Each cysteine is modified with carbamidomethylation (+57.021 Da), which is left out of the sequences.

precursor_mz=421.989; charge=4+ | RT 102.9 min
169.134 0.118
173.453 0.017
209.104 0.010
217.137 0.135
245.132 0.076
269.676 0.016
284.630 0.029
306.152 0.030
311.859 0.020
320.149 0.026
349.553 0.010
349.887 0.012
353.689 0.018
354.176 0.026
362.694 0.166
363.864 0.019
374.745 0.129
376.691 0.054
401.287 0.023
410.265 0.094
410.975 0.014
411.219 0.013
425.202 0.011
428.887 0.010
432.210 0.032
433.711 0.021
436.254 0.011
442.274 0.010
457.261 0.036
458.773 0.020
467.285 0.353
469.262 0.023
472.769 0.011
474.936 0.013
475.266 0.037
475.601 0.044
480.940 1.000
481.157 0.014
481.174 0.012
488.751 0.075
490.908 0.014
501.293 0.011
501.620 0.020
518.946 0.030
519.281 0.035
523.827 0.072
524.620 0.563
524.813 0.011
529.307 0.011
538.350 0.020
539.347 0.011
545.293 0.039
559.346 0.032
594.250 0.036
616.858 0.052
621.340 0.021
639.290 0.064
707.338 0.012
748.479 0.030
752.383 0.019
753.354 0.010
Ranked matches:
  LMAHDALNAPLHILR, 0.99
Mods: none | Chemical formula: C75H125N23O19S | Calculated monoisotopic mass: 1683.9243 Da | Matched intensity: 75% | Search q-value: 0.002 | Protein: Zinc finger ZZ-type and EF-hand domain-containing protein 1 (Zzef1, Q5SSH7) | Protein's organism: Mus musculus | Neutral mass: 1683.927 Da | Peptide ends: one end was not made by the enzyme
Matched peaks: 209.104 internal AH, 217.137 a(2), 245.132 b(2), 269.676 y(4)²⁺, 284.630 b(5)²⁺, 311.859 y(8)³⁺, 320.149 b(6)²⁺, 349.553 y(9)³⁺, 349.887 y(9)³⁺ 13C, 374.745 y(6)²⁺, 376.691 b(7)²⁺, 401.287 y(3), 410.265 y(7)²⁺, 425.202 b(8)-NH3²⁺, 428.887 b(12)³⁺, 433.711 b(8)²⁺, 457.261 y(12)³⁺, 458.773 y(8)-NH3²⁺, 467.285 y(8)²⁺, 480.940 y(13)³⁺, 523.827 y(9)²⁺, 524.620 y(14)³⁺, 538.350 y(4), 559.346 y(10)²⁺, 616.858 y(11)²⁺, 639.290 b(6), 748.479 y(6)

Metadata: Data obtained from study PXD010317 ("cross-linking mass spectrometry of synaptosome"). The sample derives from Mus musculus. Sample conditions: run type: fraction series; strain: C57BL/6; material: hippocampus; extract: synaptosome fraction; treatment: DSSO cross-linking; fraction: SCX fraction 19. Proteins were digested with trypsin. The instrument in this experiment was LTQ Orbitrap Elite; ions were fragmented by CID.